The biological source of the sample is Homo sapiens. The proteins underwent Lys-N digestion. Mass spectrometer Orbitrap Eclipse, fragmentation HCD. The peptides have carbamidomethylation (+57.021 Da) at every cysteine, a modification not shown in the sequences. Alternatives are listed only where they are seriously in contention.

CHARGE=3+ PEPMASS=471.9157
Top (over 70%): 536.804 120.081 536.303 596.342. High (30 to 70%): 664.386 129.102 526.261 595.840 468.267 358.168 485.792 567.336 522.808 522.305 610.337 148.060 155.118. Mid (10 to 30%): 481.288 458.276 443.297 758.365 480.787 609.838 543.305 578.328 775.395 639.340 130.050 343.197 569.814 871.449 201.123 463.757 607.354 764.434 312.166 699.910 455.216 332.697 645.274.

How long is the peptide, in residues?
Length: 13 residues.

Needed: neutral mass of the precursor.
1412.725 Da, found by subtracting 1.00728 from the m/z and multiplying the difference by 3.

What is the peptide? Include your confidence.
* KGGDPALIRETQE, very high

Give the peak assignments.
148.060 y_1, 775.395 y_6, 358.168 b_4, 455.216 b_5, 526.261 b_6, 639.340 b_7, 569.814 b_11²⁺, 130.050 y_1-H2O, 645.274 y_5-NH3, 758.365 y_6-NH3, 871.449 y_7-NH3

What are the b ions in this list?
b4, b5, b6, b7 and b11.